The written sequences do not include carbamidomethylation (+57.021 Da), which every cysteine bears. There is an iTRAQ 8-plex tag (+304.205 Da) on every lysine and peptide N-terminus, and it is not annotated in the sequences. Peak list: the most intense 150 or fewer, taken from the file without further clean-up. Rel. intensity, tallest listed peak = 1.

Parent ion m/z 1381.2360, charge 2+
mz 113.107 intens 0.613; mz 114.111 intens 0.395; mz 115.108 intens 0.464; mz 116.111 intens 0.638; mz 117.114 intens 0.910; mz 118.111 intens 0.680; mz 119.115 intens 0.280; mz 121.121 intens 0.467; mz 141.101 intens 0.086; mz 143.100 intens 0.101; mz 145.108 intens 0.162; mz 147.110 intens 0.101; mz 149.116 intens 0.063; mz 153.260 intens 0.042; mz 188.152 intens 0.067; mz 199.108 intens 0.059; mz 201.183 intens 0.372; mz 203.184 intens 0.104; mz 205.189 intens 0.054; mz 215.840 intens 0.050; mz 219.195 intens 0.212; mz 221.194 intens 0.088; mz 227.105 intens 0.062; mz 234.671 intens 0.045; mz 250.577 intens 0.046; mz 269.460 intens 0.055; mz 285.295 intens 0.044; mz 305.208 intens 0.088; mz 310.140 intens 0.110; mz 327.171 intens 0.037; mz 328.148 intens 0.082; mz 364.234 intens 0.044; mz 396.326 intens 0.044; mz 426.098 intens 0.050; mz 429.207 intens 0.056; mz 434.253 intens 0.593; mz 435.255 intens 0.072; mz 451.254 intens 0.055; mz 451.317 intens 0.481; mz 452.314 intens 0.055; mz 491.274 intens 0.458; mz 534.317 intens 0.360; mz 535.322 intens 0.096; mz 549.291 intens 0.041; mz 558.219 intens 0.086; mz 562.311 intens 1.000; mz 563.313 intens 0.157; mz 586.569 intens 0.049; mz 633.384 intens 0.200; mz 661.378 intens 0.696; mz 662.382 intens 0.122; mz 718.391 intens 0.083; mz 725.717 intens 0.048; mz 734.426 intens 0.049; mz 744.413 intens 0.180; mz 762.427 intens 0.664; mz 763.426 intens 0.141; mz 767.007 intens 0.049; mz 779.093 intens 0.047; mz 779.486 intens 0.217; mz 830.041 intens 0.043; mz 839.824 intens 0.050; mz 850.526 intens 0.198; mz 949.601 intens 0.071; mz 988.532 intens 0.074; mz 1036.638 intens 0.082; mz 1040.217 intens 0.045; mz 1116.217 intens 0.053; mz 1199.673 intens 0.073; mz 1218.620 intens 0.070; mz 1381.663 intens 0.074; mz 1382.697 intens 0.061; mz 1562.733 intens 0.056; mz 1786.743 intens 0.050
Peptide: EGAVTPETETGSVYSVAGGTIK
Probability correct: 0.99
Modifications: only the fixed ones
Theoretical neutral mass: 2760.4643 Da
Precursor error: -2.5 ppm
Bonds covered: 13 of 21
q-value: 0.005
Source protein: Uncharacterized protein (PHATRDRAFT_47573, B7G451)
Residues: 238-259
Measured neutral mass: 2760.457 Da
Specificity: one end was not made by the enzyme
Peak labels:
| m/z | ion |
|---|---|
| 451.317 | y1 |
| 779.486 | y5 |
| 850.526 | y6 |
| 949.601 | y7 |
| 1036.638 | y8 |
| 1199.673 | y9 |
| 434.253 | b1 |
| 491.274 | b2 |
| 562.311 | b3 |
| 661.378 | b4 |
| 762.427 | b5 |
| 988.532 | b7 |
| 1218.620 | b9 |
| 744.413 | b5-H2O |
| 534.317 | a3 |
| 633.384 | a4 |
| 199.108 | internal TP |
| 310.140 | internal TPE-H2O |
| 328.148 | internal TPE |
| 113.107 | reporter |
| 114.111 | reporter |
| 115.108 | reporter |
| 116.111 | reporter |
| 117.114 | reporter |
| 118.111 | reporter |
| 119.115 | reporter |
| 121.121 | reporter |
| 435.255 | b1 iso1 |
| 535.322 | a3 iso1 |
| 563.313 | b3 iso1 |
| 662.382 | b4 iso1 |
| 763.426 | b5 iso1 |

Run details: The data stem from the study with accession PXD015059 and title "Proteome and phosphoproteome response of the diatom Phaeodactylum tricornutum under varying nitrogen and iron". Species sampled: Phaeodactylum tricornutum. The sample: material: cells. Digestion protease: trypsin. Data were collected on LTQ Orbitrap Velos.